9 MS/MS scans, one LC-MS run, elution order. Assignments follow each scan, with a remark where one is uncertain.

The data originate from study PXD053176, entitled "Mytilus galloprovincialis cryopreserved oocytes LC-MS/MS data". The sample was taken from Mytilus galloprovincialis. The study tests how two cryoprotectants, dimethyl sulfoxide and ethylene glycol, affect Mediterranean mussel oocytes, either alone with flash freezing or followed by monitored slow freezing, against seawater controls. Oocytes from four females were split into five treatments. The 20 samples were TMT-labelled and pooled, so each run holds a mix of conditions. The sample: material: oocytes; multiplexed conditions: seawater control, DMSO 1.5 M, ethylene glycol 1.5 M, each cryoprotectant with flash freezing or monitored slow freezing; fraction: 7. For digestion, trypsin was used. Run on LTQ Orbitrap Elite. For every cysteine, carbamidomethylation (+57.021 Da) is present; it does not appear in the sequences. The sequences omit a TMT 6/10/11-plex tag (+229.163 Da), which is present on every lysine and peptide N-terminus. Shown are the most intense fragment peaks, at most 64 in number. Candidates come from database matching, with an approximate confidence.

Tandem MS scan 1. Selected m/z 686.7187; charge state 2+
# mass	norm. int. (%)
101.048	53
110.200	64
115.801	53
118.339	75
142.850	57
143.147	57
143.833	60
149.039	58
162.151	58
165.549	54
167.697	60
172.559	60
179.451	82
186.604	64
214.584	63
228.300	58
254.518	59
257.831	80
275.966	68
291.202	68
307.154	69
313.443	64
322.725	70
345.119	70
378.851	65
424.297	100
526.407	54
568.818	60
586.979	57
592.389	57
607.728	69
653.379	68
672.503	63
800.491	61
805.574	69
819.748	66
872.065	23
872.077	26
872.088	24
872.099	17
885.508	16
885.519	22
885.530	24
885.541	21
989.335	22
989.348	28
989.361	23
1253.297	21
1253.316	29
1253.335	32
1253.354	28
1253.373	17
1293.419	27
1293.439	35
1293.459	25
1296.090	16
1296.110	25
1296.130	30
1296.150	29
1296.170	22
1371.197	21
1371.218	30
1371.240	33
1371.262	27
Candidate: no confident match

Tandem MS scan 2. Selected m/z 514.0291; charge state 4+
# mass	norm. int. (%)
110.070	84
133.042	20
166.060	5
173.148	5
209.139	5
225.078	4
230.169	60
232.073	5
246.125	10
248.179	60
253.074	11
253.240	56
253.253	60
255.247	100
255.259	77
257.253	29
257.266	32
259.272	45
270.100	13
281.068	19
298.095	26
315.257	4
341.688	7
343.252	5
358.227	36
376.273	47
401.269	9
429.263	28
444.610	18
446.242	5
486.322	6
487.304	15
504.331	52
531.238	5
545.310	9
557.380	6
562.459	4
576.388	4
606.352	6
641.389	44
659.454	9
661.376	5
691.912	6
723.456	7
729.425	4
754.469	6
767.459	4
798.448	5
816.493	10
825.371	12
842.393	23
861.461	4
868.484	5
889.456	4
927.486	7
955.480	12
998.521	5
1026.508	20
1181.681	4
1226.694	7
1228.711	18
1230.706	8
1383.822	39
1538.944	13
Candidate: CHVTDIACLLHQK
Assignment confidence: 98%
Peak annotations: 376.273 = y1 | 504.331 = y2 | 641.389 = y3 | 754.469 = y4 | 606.352 = y8++ | 842.393 = b5 | 955.480 = b6 | 1026.508 = b7 | 486.322 = y2-H2O | 487.304 = y2-NH3 | 927.486 = a6 | 998.521 = a7 | 110.070 = immonium H | 133.042 = immonium C(cam) | 230.169 = cleaved tag

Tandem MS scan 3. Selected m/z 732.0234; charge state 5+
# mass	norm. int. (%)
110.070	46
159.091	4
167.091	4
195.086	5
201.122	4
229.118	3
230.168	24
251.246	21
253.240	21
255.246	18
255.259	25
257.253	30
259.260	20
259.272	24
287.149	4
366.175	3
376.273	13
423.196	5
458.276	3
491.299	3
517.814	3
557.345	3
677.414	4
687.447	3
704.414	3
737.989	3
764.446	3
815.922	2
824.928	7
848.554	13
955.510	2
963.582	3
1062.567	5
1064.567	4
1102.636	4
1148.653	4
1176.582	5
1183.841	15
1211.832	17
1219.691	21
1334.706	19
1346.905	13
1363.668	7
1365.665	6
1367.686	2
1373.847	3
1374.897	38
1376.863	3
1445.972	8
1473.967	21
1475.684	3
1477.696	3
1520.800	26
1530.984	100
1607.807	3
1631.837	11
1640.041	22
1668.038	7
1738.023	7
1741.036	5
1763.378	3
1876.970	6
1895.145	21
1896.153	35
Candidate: none found

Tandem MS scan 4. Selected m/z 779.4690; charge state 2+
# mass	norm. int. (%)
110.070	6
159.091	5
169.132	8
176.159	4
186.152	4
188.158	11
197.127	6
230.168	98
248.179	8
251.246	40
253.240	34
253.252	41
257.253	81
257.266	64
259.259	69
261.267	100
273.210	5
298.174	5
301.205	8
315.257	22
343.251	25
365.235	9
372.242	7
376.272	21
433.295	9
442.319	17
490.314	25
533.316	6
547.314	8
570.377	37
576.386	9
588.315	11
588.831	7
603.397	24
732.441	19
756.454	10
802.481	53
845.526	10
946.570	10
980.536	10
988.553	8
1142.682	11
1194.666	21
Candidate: IVQWPESIK
Assignment confidence: 85%
Peak annotations: 376.272 = y1 | 576.386 = y3 | 802.481 = y5 | 988.553 = y6 | 343.251 = b1 | 442.319 = b2 | 570.377 = b3 | 756.454 = b4 | 315.257 = a1 | 159.091 = immonium W | 230.168 = cleaved tag

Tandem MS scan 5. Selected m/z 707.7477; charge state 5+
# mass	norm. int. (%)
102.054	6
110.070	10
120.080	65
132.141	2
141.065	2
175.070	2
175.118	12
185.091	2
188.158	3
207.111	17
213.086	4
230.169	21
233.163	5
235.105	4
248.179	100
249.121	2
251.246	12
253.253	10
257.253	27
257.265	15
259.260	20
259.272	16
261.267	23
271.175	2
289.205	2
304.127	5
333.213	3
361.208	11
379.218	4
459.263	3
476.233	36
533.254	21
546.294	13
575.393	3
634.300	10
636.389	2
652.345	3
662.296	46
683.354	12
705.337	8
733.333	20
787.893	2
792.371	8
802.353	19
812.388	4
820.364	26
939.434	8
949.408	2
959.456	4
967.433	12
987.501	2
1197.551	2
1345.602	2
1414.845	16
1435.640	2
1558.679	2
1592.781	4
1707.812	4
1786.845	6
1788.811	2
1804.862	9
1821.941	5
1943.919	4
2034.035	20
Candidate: MDADAM(ox)VSYGKIWVTVPTQQTCNTSTR
Assignment confidence: 90%
Peak annotations: 175.118 = y1 | 361.208 = b1 | 476.233 = b2 | 662.296 = b4 | 733.333 = b5 | 949.408 = y8-H2O | 333.213 = a1 | 634.300 = a4 | 705.337 = a5 | 230.169 = cleaved tag

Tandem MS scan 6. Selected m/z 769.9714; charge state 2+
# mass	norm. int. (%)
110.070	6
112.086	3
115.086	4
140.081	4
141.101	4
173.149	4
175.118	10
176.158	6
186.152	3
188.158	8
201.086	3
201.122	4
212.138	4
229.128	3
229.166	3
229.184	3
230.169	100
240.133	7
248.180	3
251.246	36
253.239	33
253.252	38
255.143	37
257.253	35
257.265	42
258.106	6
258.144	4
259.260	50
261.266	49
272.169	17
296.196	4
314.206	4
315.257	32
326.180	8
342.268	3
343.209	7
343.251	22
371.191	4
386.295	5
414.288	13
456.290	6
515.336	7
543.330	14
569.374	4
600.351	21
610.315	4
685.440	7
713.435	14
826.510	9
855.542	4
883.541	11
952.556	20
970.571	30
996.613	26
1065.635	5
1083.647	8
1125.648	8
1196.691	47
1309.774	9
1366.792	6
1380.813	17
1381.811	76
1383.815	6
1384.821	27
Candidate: IAEGLGLSLLAPR
Assignment confidence: 99%
Peak annotations: 175.118 = y1 | 272.169 = y2 | 343.209 = y3 | 456.290 = y4 | 569.374 = y5 | 826.510 = y8 | 996.613 = y10 | 1125.648 = y11 | 1196.691 = y12 | 343.251 = b1 | 414.288 = b2 | 543.330 = b3 | 600.351 = b4 | 713.435 = b5 | 883.541 = b7 | 970.571 = b8 | 1083.647 = b9 | 255.143 = y2-NH3 | 326.180 = y3-NH3 | 952.556 = b8-H2O | 1065.635 = b9-H2O | 315.257 = a1 | 386.295 = a2 | 515.336 = a3 | 685.440 = a5 | 855.542 = a7 | 240.133 = GLS-H2O internal | 258.106 = AEG internal | 258.144 = GLS internal | 296.196 = LSL-H2O internal | 314.206 = LSL internal | 371.191 = AEGL internal | 112.086 = immonium R-NH3 | 230.169 = cleaved tag

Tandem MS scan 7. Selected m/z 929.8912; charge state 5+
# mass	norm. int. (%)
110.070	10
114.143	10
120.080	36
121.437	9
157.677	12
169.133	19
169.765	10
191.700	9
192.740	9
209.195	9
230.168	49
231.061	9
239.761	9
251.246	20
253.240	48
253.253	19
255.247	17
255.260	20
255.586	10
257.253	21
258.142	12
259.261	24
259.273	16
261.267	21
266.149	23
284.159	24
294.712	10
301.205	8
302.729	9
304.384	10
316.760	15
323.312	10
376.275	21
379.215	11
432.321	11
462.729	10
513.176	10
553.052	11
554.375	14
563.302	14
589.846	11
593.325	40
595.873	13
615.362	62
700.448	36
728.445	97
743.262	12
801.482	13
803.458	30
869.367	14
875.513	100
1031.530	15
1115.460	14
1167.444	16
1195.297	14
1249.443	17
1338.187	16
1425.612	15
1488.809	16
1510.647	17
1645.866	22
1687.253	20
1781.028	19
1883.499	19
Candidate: ALSGGIFPVSAVLADDEVMLTIKPGEHGSTYGGNPLGCK
Assignment confidence: 60%
Peak annotations: 376.275 = y1 | 593.325 = y3 | 803.458 = y5 | 1338.187 = y21++ | 301.205 = b1 | 615.362 = b5 | 728.445 = b6 | 875.513 = b7 | 700.448 = a6 | 258.142 = LSG internal | 266.149 = PVS-H2O internal | 284.159 = PVS internal | 110.070 = immonium H | 120.080 = immonium F | 230.168 = cleaved tag

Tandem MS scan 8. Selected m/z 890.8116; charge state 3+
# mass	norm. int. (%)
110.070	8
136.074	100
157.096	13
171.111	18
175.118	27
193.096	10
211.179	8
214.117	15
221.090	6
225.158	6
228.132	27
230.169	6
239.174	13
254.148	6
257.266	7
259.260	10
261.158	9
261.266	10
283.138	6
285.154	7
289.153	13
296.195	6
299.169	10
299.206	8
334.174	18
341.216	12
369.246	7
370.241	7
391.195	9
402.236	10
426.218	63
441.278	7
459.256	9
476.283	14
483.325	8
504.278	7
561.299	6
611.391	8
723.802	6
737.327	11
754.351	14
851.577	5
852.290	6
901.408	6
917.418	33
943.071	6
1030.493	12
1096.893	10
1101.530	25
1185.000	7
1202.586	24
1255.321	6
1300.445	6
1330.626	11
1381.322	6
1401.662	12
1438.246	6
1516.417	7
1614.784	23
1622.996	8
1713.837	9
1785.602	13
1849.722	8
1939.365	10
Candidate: unknown

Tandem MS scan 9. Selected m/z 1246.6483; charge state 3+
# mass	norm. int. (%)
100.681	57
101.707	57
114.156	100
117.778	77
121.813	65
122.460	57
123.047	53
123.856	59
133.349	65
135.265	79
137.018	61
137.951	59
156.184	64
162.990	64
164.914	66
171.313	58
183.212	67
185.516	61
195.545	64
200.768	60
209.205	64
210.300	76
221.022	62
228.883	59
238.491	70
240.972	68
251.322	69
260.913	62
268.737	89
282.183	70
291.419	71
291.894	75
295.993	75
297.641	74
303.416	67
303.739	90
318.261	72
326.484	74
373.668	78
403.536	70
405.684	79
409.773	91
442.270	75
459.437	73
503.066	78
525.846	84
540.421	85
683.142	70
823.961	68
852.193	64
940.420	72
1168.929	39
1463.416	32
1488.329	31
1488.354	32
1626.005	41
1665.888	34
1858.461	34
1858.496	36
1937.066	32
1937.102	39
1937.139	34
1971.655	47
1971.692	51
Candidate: not identified